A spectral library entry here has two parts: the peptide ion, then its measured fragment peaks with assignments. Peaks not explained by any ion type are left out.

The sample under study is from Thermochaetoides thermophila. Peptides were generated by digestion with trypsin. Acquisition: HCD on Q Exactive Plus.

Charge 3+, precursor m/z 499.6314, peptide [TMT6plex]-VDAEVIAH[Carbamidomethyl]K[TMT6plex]
• 927.533[24%] (b7)
• 856.497[29%] (b6)
• 853.545[3%] (y5)
• 754.474[14%] (y4)
• 743.412[100%] (b5)
• 715.416[11%] (a5)
• 644.344[92%] (b4)
• 641.392[55%] (y3)
• 616.349[8%] (a4)
• 584.826[3%] (y8^2)
• 570.355[61%] (y2)
• 561.309[5%] (b8^2)
• 527.316[3%] (y7^2)
• 515.301[15%] (b3)
• 444.264[9%] (b2)
• 377.741[9%] (y4^2)
• 376.274[73%] (y1)
• 329.237[5%] (b1)
• 321.199[27%] (y3^2)
• 285.681[55%] (y2^2)
• 266.124[6%] (internal AH[Carbamidomethyl])
• 230.170[34%] (whole tag)
• 110.071[17%] (imm. H)
How sure: 0.90

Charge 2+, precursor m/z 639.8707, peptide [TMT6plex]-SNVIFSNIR
• 991.539[63%] (b7)
• 973.527[17%] (b7-18)
• 962.540[36%] (y8)
• 945.519[7%] (y8-17)
• 877.497[28%] (b6)
• 859.485[12%] (b6-18)
• 848.497[19%] (y7)
• 790.465[41%] (b5)
• 762.468[4%] (a5)
• 749.430[38%] (y6)
• 643.396[100%] (b4)
• 636.345[23%] (y5)
• 631.364[47%] (prec-17^2)
• 630.866[46%] (prec-18^2)
• 619.314[6%] (y5-17)
• 615.402[8%] (a4)
• 530.312[75%] (b3)
• 502.318[26%] (a3)
• 489.277[10%] (y4)
• 472.248[5%] (y4-17)
• 431.244[31%] (b2)
• 403.248[7%] (a2)
• 402.245[4%] (y3)
• 385.218[11%] (y3-17)
• 349.149[5%] (internal FSN)
• 317.201[20%] (b1)
• 289.206[11%] (a1)
• 288.202[10%] (y2)
• 271.176[15%] (y2-17)
• 230.170[46%] (whole tag)
• 228.134[4%] (internal NI)
• 202.082[6%] (internal SN)
• 200.139[6%] (internal NI-28)
• 175.119[61%] (y1)
• 158.092[9%] (y1-17)
• 120.080[17%] (imm. F)
• 112.087[5%] (imm. R-17)
How sure: 0.99

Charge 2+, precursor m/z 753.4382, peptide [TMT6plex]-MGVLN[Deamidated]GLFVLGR
• 1161.649[9%] (b9)
• 1146.667[17%] (y11 M+1)
• 1145.664[17%] (y11)
• 1062.582[15%] (b8)
• 989.575[16%] (y9)
• 915.514[21%] (b7)
• 876.492[22%] (y8)
• 802.430[14%] (b6)
• 761.464[100%] (y7)
• 745.409[61%] (b5)
• 744.434[7%] (prec-18^2)
• 630.381[12%] (b4)
• 517.299[22%] (b3)
• 489.305[12%] (a3)
• 418.230[9%] (b2)
• 361.209[14%] (b1)
• 333.213[10%] (a1)
• 328.196[7%] (y3-17)
• 230.169[47%] (whole tag)
• 175.118[19%] (y1)
• 158.092[6%] (y1-17)
• 120.080[18%] (imm. F)
How sure: 0.99